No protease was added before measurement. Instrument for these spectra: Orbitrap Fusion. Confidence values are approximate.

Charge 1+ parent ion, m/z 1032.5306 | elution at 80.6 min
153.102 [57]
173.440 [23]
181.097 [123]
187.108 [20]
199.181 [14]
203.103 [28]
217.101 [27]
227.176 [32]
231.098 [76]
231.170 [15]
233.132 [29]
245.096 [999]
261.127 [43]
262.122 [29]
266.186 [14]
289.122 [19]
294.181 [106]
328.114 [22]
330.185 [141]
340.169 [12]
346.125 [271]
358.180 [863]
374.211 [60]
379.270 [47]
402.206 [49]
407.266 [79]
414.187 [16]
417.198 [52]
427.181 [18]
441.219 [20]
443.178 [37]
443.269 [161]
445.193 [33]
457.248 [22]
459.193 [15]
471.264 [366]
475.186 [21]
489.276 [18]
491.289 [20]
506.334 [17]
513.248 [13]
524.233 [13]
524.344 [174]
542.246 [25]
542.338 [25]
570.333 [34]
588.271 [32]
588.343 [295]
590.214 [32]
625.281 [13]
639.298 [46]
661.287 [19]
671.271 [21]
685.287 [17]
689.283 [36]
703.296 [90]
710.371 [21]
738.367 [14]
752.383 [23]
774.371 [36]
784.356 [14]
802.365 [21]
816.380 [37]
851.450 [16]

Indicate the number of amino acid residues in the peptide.
It has 9 residues.

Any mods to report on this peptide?
Yes. On the peptide: oxidation on M6.

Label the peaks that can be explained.
y2 +LV 231.170; y4 +M(+15.99)I 491.289; y5 +P 588.343; b2 +TE 231.098; b3 +D 346.125; b4 +V 445.193; b5 +P 542.246; b6 +M(+15.99) 689.283; b7 +I 802.365; y5-CH4SO 524.344; b4-H2O 427.181; b5-H2O 524.233; b6-CH4SO 625.281; b6-H2O 671.271; b7-CH4SO 738.367; b7-H2O 784.356; b8-CH4SO 851.450; a2 203.103; a4 417.198; a6 661.287; a7 774.371

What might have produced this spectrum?
TEDVPM(+15.99)ILV, 99%